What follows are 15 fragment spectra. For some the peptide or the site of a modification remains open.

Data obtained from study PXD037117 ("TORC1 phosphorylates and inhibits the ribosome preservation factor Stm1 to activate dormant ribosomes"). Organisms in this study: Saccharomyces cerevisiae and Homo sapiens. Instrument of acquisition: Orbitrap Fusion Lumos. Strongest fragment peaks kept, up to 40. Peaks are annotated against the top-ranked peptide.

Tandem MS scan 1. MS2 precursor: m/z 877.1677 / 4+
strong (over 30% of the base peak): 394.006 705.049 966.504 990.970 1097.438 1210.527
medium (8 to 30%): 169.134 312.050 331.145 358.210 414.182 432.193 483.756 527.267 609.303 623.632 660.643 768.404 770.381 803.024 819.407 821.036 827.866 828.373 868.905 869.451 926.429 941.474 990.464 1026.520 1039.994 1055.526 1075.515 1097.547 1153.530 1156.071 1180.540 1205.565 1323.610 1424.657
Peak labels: no assignments
Candidates: unidentified
Precursor neutral mass: 3504.642 Da

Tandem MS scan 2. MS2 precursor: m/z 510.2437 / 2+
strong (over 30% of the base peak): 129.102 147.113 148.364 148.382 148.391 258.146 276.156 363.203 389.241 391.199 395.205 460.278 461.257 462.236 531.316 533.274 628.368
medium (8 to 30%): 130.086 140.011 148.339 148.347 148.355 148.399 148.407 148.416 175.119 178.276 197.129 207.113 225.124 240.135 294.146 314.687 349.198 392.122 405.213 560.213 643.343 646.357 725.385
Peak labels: no assignments
Candidates: not identified
Precursor neutral mass: 1018.473 Da

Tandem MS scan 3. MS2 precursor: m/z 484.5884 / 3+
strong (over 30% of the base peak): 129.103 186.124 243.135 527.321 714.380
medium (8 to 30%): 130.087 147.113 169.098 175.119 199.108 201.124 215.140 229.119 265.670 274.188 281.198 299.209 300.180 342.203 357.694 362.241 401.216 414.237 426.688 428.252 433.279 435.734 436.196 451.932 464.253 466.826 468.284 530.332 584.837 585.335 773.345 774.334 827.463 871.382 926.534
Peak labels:
mz,ion
147.113,y1+ +K
362.241,y3+ +SK
433.279,y4+ +A
530.332,y5+ +P
265.670,y5++
186.124,b2+ +GK
299.209,b3+ +I
428.252,b4+ +E
527.321,b5+ +V
129.103,y1-H2O+
130.087,y1-NH3+
300.180,y6-H3PO4++
714.380,y7-H3PO4+
357.694,y7-H3PO4++
827.463,y8-H3PO4+
414.237,y8-H3PO4++
926.534,y9-H3PO4+
584.837,y11-H3PO4++
169.098,b2-NH3+
281.198,b3-H2O+
451.932,p-H3PO4+++
201.124,internal EV-CO
215.140,internal IE-CO
229.119,internal EV
243.135,internal IE
342.203,internal IEV
585.335,y11-H3PO4++ M+1
Candidates: {"GKIEVLDS[Phospho]PASKK": "firm, 99%"}
Chemical formula: C60H107N16O23P; Monoisotopic mass: 1450.7433 Da; Error: +0.1 ppm; Precursor neutral mass: 1450.743 Da; Stretches of unproven order: G1-K2, L6-S8, S11-K12

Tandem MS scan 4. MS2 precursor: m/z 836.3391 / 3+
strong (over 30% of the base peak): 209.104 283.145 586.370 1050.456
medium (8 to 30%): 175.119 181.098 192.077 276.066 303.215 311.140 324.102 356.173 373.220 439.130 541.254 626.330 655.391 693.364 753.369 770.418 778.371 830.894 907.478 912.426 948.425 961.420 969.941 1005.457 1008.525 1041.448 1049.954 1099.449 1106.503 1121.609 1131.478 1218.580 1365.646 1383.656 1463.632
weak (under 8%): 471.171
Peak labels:
mz,ion
303.215,y2+ +RK
586.370,y5+ +PSV
753.369,y6+ +S[Phospho]
1005.457,y8+ +HD
1106.503,y9+ +T
961.420,y15++
311.140,b2+ +FY
471.171,b3+ +C[Carbamidomethyl]
655.391,y6-H3PO4+
770.418,y7-H3PO4+
907.478,y8-H3PO4+
1008.525,y9-H3PO4+
1121.609,y10-H3PO4+
693.364,y12-H3PO4++
830.894,y14-H3PO4++
912.426,y15-H3PO4++
969.941,y16-H3PO4++
1049.954,y17-H3PO4++
1131.478,y18-H3PO4++
283.145,a2+
276.066,internal C[Carbamidomethyl]D
324.102,internal YC[Carbamidomethyl]
439.130,internal YC[Carbamidomethyl]D
1050.456,y17-H3PO4++ M+1
Candidates: {"FYC[Carbamidomethyl]DYC[Carbamidomethyl]DTYLTHDS[Phospho]PSVRK": "firm, 98%"}
Chemical formula: C106H152N27O38PS2; Monoisotopic mass: 2505.9971 Da; Error: -0.6 ppm; Precursor neutral mass: 2505.995 Da; Stretches of unproven order: F1-Y2, Y5-L10, H12-D13, P15-V17, R18-K19

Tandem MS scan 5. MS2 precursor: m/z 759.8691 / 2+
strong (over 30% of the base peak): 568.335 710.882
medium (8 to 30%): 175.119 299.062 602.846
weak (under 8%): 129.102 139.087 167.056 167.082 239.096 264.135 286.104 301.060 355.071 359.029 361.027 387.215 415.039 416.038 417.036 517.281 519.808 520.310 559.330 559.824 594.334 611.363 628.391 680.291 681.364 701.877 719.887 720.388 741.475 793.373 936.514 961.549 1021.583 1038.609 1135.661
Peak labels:
mz,ion
175.119,y1+ +R
628.391,y5+
741.475,y6+ +L
1038.609,y9+ +PAE
519.808,y9++
1135.661,y10+ +P
568.335,y10++
611.363,y5-NH3+
1021.583,y9-NH3+
559.330,y10-H2O++
559.824,y10-NH3++
602.846,y11-H3PO4++
286.104,b3-H3PO4+
680.291,b7-H3PO4+
793.373,b8-H3PO4+
710.882,p-H3PO4++
520.310,y9++ M+1
Candidates: {"SES[Phospho]PPAELPSLRR": "firm, 98%"}
Chemical formula: C61H104N19O24P; Monoisotopic mass: 1517.7239 Da; Error: -0.2 ppm; Precursor neutral mass: 1517.724 Da; Stretches of unproven order: S1-S3, P5-E7, P9-R12

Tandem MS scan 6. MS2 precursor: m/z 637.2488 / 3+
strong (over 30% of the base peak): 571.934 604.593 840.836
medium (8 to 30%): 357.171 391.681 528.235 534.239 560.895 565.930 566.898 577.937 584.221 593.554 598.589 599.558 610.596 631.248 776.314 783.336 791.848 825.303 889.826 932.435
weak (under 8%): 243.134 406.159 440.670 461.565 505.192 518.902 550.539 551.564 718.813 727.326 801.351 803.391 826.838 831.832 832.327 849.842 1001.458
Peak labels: no assignments
Candidates: unassigned
Precursor neutral mass: 1908.725 Da

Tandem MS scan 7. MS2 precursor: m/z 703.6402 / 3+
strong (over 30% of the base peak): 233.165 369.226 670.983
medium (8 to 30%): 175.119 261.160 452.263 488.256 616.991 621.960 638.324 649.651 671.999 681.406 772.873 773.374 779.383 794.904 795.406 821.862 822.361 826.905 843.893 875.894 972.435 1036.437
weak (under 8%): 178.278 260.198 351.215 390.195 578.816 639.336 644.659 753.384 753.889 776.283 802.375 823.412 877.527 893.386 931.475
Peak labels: no assignments
Candidates: no peptide assigned
Precursor neutral mass: 2107.899 Da

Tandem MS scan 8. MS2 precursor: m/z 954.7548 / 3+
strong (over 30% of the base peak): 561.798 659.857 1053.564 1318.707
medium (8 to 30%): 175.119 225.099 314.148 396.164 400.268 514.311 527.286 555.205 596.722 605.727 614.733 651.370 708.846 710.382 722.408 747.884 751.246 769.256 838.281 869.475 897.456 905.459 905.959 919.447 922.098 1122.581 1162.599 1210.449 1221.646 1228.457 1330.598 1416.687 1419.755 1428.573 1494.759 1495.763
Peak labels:
mz,ion
175.119,y1+ +R
400.268,y3+ +PK
514.311,y4+ +N
651.370,y5+ +H
722.408,y6+ +A
869.475,y7+ +F
1053.564,y9+ +PS
527.286,y9++
1416.687,y12+ +PVS[Phospho]
708.846,y12++
225.099,b2+ +HS
769.256,b6+
1122.581,y10-H3PO4+
561.798,y10-H3PO4++
1221.646,y11-H3PO4+
1318.707,y12-H3PO4+
659.857,y12-H3PO4++
1419.755,y13-H3PO4+
710.382,y13-H3PO4++
751.246,b6-H2O+
838.281,b7-H2O+
1228.457,b11-H2O+
614.733,b11-H2O++
1428.573,b13-H2O+
922.098,p-H3PO4+++
Candidates: {"HSS[Phospho]ETFSSTTTVTPVS[Phospho]PSFAHNPKR": "fair, 75%", "HSSET[Phospho]FSSTTTVTPVS[Phospho]PSFAHNPKR": "speculative, 10%", "HS[Phospho]SETFSSTTTVTPVS[Phospho]PSFAHNPKR": "speculative, 10%"}
The fragments leave the site open.
Precursor neutral mass: 2861.243 Da

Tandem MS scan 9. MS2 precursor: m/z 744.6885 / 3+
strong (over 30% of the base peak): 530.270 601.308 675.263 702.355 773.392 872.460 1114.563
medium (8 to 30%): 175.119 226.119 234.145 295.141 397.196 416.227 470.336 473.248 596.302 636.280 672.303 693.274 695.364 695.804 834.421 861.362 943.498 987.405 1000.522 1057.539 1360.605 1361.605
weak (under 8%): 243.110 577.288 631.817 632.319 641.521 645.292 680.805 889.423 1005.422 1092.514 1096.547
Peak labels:
mz,ion
175.119,y1+ +R
416.227,y4+ +PGS
473.248,y5+ +G
530.270,y6+ +G
601.308,y7+ +A
702.355,y8+ +T
773.392,y9+ +A
872.460,y10+ +V
943.498,y11+ +A
1000.522,y12+ +G
1057.539,y13+ +G
1114.563,y14+ +G
693.274,b6+
861.362,b8+ +PA
1005.422,b10+ +GS
645.292,b14++
1360.605,b15+ +A
680.805,b15++
1096.547,y14-H2O+
397.196,b4-H3PO4+
675.263,b6-H2O+
987.405,b10-H2O+
596.302,b14-H3PO4++
636.280,b14-H2O++
631.817,b15-H3PO4++
226.119,internal PAG
243.110,internal GGGA
632.319,b15-H3PO4++ M+1
1361.605,b15+ M+1
Candidates: {"RNGS[Phospho]PTPAGSLGGGAVATAGGPGSR": "good, 95%"}
Chemical formula: C87H147N32O35P; Monoisotopic mass: 2231.0444 Da; Error: -0.3 ppm; Precursor neutral mass: 2231.044 Da; Stretches of unproven order: R1-T6, P7-A8, G9-S10, P22-S24

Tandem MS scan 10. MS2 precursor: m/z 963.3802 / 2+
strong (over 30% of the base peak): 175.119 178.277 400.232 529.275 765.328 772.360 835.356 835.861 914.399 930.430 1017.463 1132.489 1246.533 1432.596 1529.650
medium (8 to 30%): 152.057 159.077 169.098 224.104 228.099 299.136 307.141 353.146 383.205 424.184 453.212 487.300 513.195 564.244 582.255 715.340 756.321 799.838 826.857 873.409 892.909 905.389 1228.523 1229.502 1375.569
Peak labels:
mz,ion
175.119,y1+ +R
400.232,y3+ +PQ
529.275,y4+ +E
715.340,y6+ +GE
772.360,y7+ +G
873.409,y8+ +T
930.430,y9+ +G
1017.463,y10+ +S
1132.489,y11+ +D
1246.533,y12+ +N
1375.569,y13+ +E
1432.596,y14+ +G
1529.650,y15+ +P
765.328,y15++
159.077,b2+ +AS
383.205,y3-NH3+
1228.523,y12-H2O+
1229.502,y12-NH3+
756.321,y15-H2O++
799.838,y16-H3PO4++
835.356,y17-H3PO4++
299.136,b4-H3PO4+
453.212,b6-H3PO4+
582.255,b7-H3PO4+
914.399,p-H3PO4++
513.195,internal PGEND
835.861,y17-H3PO4++ M+1
Candidates: {"ASAS[Phospho]PGENDSGTGGEEPQR": "firm, 98%"}
Chemical formula: C71H113N24O37P; Monoisotopic mass: 1924.7436 Da; Error: +1.2 ppm; Precursor neutral mass: 1924.746 Da; Stretches of unproven order: A1-S2, A3-S4, G14-E15, P17-Q18

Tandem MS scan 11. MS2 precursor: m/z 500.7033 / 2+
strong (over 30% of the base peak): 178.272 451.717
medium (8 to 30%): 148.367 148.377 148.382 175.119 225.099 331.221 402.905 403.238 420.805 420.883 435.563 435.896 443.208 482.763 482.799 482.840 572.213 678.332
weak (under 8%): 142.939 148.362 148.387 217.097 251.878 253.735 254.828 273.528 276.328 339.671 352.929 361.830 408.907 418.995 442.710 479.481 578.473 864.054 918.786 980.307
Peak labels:
mz,ion
175.119,y1+ +R
331.221,y2+ +R
225.099,b2+ +SH
678.332,y5-H3PO4+
339.671,y5-H3PO4++
572.213,b5-H3PO4+
451.717,p-H3PO4++
Candidates: {"SHS[Phospho]YDRR": "firm, 98%"}
Chemical formula: C37H58N15O16P; Monoisotopic mass: 999.3924 Da; Error: -0.3 ppm; Precursor neutral mass: 999.392 Da; Stretches of unproven order: S1-H2, S3-D5

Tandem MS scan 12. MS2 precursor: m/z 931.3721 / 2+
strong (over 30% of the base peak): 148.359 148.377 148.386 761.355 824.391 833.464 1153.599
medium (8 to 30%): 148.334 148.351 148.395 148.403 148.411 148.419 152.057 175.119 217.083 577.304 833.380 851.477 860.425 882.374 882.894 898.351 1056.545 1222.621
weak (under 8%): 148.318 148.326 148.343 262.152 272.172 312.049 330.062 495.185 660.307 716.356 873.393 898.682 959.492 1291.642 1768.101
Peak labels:
mz,ion
175.119,y1+ +R
262.152,y2+ +S
660.307,y6+
761.355,y7+ +T
860.425,y8+ +V
959.492,y9+ +V
1056.545,y10+ +P
1153.599,y11+ +P
577.304,y11++
217.083,b2+ +SE
1222.621,y12-H3PO4+
Candidates: {"SEAS[Phospho]SS[Phospho]PPVVTSSSHSR": "tentative, 40%", "SEASS[Phospho]S[Phospho]PPVVTSSSHSR": "speculative, 30%", "S[Phospho]EASSS[Phospho]PPVVTSSSHSR": "speculative, 20%", "SEAS[Phospho]S[Phospho]SPPVVTSSSHSR": "speculative, 5%"}
The fragments leave the site open.
Precursor neutral mass: 1860.730 Da

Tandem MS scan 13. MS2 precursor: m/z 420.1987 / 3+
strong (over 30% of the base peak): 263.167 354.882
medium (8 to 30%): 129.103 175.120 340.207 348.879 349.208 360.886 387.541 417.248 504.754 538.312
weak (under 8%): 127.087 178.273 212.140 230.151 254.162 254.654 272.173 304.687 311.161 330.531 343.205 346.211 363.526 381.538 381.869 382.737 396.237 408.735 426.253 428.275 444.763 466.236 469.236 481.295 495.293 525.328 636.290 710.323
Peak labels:
mz,ion
175.120,y1+ +R
428.275,y3+ +PR
525.328,y4+ +P
263.167,y4++
230.151,b2+ +TK
254.654,y4-NH3++
304.687,y5-H3PO4++
382.737,y6-H3PO4++
466.236,y7-H3PO4++
212.140,b2-H2O+
636.290,b5-H3PO4+
387.541,p-H3PO4+++
Candidates: {"TKS[Phospho]RT[Phospho]PPRR": "fair, 75%", "T[Phospho]KSRT[Phospho]PPRR": "speculative, 20%"}
The fragments leave the site open.
Precursor neutral mass: 1257.574 Da

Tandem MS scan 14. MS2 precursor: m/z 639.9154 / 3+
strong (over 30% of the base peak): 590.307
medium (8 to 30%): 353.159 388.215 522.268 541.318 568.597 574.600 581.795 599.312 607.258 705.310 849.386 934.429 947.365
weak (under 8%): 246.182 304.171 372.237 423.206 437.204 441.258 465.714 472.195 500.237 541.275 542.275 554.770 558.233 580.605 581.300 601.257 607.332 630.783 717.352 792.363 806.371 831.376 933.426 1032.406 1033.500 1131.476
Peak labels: no assignments
Candidates: none found
Precursor neutral mass: 1916.724 Da

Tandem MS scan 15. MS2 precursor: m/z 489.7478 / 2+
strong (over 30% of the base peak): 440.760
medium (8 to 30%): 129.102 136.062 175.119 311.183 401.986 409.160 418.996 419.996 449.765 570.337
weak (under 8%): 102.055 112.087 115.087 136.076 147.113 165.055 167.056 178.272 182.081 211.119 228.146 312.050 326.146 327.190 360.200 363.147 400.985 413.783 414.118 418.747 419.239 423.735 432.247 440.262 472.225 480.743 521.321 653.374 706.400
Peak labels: no assignments
Candidates: unassigned
Precursor neutral mass: 977.481 Da